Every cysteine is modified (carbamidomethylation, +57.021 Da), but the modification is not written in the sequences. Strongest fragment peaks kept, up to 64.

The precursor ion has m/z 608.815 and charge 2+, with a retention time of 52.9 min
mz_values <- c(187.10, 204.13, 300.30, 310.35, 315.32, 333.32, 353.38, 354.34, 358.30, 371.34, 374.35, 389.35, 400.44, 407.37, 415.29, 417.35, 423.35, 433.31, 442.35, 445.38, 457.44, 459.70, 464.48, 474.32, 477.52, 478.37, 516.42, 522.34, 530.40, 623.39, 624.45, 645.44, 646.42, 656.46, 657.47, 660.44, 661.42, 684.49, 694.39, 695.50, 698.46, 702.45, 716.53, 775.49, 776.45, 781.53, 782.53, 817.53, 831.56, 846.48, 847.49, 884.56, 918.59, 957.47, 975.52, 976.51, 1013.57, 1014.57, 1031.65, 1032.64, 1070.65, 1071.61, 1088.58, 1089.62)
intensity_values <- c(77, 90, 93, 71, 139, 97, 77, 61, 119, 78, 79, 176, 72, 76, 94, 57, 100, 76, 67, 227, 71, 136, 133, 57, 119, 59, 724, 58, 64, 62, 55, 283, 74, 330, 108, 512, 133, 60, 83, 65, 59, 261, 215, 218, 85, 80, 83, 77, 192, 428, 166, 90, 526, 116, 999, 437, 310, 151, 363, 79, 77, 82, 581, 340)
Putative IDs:
#1 KIEADVPMEGK [99%]
Modifications: none; Elemental formula: C52H89N13O18S; Intensity explained: 53%; Bond coverage: 9 of 10
Peak assignments: 975.52 y9, 1088.58 y10, 660.44 y6, 976.51 y9 iso1, 846.48 y8, 1089.62 y10 iso1, 656.46 b6, 1013.57 b9, 775.49 y7, 847.49 y8 iso1, 1014.57 b9 iso1, 315.32 y3-H2O, 464.48 y4, 661.42 y6 iso1, 957.47 y9-H2O, 657.47 b6 iso1, 333.32 y3, 884.56 b8, 204.13 y2, 776.45 y7 iso1, 1071.61 y10-NH3, 371.34 b3, 187.10 y2-NH3, 353.38 b3-H2O, 442.35 b4

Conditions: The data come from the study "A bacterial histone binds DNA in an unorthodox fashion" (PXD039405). The sample: organism: Bdellovibrio bacteriovorus; material: cells; extract: sucrose gradient top fraction (soluble cytosolic proteins); method: LTQ Orbitrap Velos, CID, 120 min stepped gradient. Protease for the digest: trypsin. Fragmentation technique: CID. Fragment m/z values are accurate only to about 0.5.